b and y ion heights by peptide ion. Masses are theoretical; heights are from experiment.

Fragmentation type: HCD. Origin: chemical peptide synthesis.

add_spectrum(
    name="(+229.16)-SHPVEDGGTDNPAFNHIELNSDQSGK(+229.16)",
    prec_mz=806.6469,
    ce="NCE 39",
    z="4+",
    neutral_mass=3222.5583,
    m_z=[227.634, 276.161, 317.202, 325.695, 376.276, 390.216, 433.297, 447.730, 454.261, 476.240, 504.751, 520.329, 551.314, 612.788, 648.388, 650.382, 669.810, 718.336, 753.855, 763.415, 779.425, 850.447, 894.452, 943.484, 964.490, 1008.495, 1009.482, 1077.574, 1206.616, 1224.569, 1319.700, 1338.612],
    h=[5, 4, 15, 15, 13, 12, 34, 12, 100, 5, 7, 43, 3, 10, 23, 14, 12, 3, 3, 7, 6, 8, 8, 5, 10, 4, 3, 7, 14, 6, 6, 4],
    ann=["b2²⁺", "b3²⁺", "b1", "b4²⁺", "y1", "b5²⁺", "y2", "b6²⁺", "b2", "b7²⁺", "b8²⁺", "y3", "b3", "b10²⁺", "y4", "b4", "b11²⁺", "b12²⁺", "b13²⁺", "y5", "b5", "y6", "b6", "y15²⁺", "y7", "b8", "b17²⁺", "y8", "y9", "b10", "y10", "b11"]
)

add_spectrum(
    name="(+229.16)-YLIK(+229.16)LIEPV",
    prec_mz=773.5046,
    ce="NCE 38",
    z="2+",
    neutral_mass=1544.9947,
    m_z=[118.086, 215.139, 393.234, 488.833, 506.318, 545.375, 601.917, 619.402, 666.439, 714.965, 927.608, 976.660, 1040.692, 1089.744, 1153.776, 1202.828, 1331.870],
    h=[3, 26, 19, 36, 18, 66, 55, 13, 100, 4, 5, 7, 2, 7, 3, 4, 5],
    ann=["y1", "y2", "b1", "b4²⁺", "b2", "b5²⁺", "b6²⁺", "b3", "b7²⁺", "b8²⁺", "y6", "b4", "y7", "b5", "y8", "b6", "b7"]
)

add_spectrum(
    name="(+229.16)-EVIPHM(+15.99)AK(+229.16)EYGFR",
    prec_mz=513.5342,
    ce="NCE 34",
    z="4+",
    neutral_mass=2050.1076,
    m_z=[175.119, 359.213, 379.209, 403.242, 458.281, 461.906, 476.760, 494.257, 514.790, 542.272, 550.309, 571.365, 577.316, 623.826, 626.339, 668.418, 671.315, 692.356, 740.882, 805.477],
    h=[15, 34, 3, 11, 83, 2, 1, 2, 7, 10, 37, 100, 1, 10, 1, 4, 5, 5, 2, 2],
    ann=["y1", "b1", "y3", "b5²⁺", "b2", "y9³⁺", "b6²⁺", "y10³⁺", "y6²⁺", "y4", "y7²⁺", "b3", "b11³⁺", "y8²⁺", "b12³⁺", "b4", "y5", "y9²⁺", "y10²⁺", "b5"]
)

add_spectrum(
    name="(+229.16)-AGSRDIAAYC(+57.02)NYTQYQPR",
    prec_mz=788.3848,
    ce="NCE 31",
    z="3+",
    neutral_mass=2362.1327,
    m_z=[175.119, 272.172, 301.207, 358.698, 400.230, 415.240, 450.759, 486.277, 563.294, 567.809, 647.824, 691.352, 704.846, 786.377, 792.400, 836.901, 900.930, 955.463, 971.547, 982.462, 1046.491, 1069.506, 1095.018, 1229.537, 1392.600, 1463.637],
    h=[61, 67, 15, 100, 26, 15, 22, 54, 33, 72, 52, 54, 87, 59, 81, 24, 46, 81, 30, 37, 67, 65, 30, 52, 20, 20],
    ann=["y1", "y2", "b1", "b5²⁺", "y3", "b6²⁺", "b7²⁺", "b8²⁺", "y4", "b9²⁺", "b10²⁺", "y5", "b11²⁺", "b12²⁺", "y6", "b13²⁺", "b14²⁺", "y7", "b8", "b15²⁺", "b16²⁺", "y8", "b17²⁺", "y9", "y10", "y11"]
)

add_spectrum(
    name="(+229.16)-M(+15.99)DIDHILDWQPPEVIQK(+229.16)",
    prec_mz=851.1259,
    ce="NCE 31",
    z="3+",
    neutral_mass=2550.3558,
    m_z=[376.276, 429.205, 471.795, 485.747, 492.233, 504.334, 520.321, 542.289, 599.802, 605.317, 617.418, 692.842, 716.487, 720.344, 756.871, 805.398, 857.402, 942.582, 970.487, 1039.635, 1083.571, 1167.693, 1198.598, 1353.773, 1384.677, 1468.800, 1512.735],
    h=[7, 24, 6, 14, 2, 11, 77, 8, 53, 2, 13, 10, 6, 8, 26, 3, 12, 25, 8, 100, 3, 4, 8, 3, 4, 2, 11],
    ann=["y1", "b5²⁺", "y6²⁺", "b6²⁺", "b2", "y2", "y7²⁺", "b7²⁺", "b8²⁺", "b3", "y3", "b9²⁺", "y4", "b4", "b10²⁺", "b11²⁺", "b5", "y6", "b6", "y7", "b7", "y8", "b8", "y9", "b9", "y10", "b10"]
)

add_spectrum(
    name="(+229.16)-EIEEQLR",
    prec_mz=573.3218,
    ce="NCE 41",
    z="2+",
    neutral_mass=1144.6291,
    m_z=[175.119, 288.203, 359.213, 416.262, 472.297, 545.304, 601.339, 674.347, 730.382, 787.431, 858.441],
    h=[100, 10, 61, 28, 50, 35, 82, 13, 73, 38, 42],
    ann=["y1", "y2", "b1", "y3", "b2", "y4", "b3", "y5", "b4", "y6", "b5"]
)

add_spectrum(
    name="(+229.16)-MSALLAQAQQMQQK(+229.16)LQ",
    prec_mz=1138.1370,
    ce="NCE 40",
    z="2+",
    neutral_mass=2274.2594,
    m_z=[361.211, 448.243, 519.280, 617.418, 632.364, 745.448, 816.485, 873.536, 944.544, 1004.576, 1015.581, 1132.635, 1143.639, 1271.698],
    h=[31, 45, 100, 26, 95, 68, 34, 11, 23, 7, 9, 6, 8, 6],
    ann=["b1", "b2", "b3", "y3", "b4", "b5", "b6", "y5", "b7", "y6", "b8", "y7", "b9", "b10"]
)

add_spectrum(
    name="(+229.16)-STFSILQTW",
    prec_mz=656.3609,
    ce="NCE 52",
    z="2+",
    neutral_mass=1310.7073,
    m_z=[205.097, 306.145, 317.202, 418.250, 565.318, 652.350, 765.434],
    h=[23, 6, 31, 63, 74, 100, 10],
    ann=["y1", "y2", "b1", "b2", "b3", "b4", "b5"]
)

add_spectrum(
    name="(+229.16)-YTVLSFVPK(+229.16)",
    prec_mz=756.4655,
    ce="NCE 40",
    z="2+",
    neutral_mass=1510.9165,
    m_z=[376.276, 393.234, 473.328, 494.281, 572.397, 593.350, 706.434, 719.465, 793.466, 806.497, 919.581, 940.534, 1018.650, 1039.603, 1119.698],
    h=[13, 21, 100, 27, 9, 24, 16, 5, 16, 10, 5, 10, 2, 11, 2],
    ann=["y1", "b1", "y2", "b2", "y3", "b3", "b4", "y4", "b5", "y5", "y6", "b6", "y7", "b7", "y8"]
)

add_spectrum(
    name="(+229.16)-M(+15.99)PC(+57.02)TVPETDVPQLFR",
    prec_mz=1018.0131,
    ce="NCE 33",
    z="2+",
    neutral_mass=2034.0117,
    m_z=[175.119, 322.187, 377.206, 435.271, 634.289, 660.383, 735.337, 759.451, 829.914, 834.405, 874.478, 975.526, 1104.568, 1201.621, 1276.575, 1300.690, 1375.644, 1401.737, 1658.821],
    h=[29, 4, 80, 3, 3, 25, 7, 100, 3, 17, 3, 9, 3, 39, 4, 6, 3, 3, 14],
    ann=["y1", "y2", "b1", "y3", "b3", "y5", "b4", "y6", "y14²⁺", "b5", "y7", "y8", "y9", "y10", "b9", "y11", "b10", "y12", "y14"]
)

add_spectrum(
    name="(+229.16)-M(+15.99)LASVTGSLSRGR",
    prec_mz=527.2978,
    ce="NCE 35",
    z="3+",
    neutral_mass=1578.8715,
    m_z=[175.119, 232.140, 238.140, 294.682, 338.198, 366.709, 377.206, 417.233, 466.767, 475.274, 490.290, 510.283, 545.802, 561.327, 602.344, 648.359, 674.876, 675.390, 703.387, 732.411, 747.427, 833.459, 1019.559],
    h=[100, 18, 6, 9, 10, 16, 11, 32, 20, 14, 28, 9, 39, 20, 47, 40, 8, 19, 21, 24, 16, 28, 6],
    ann=["y1", "y2", "y4²⁺", "y5²⁺", "y6²⁺", "y7²⁺", "b1", "y8²⁺", "y9²⁺", "y4", "b2", "y10²⁺", "y11²⁺", "b3", "y12²⁺", "b4", "b11²⁺", "y6", "b12²⁺", "y7", "b5", "y8", "y10"]
)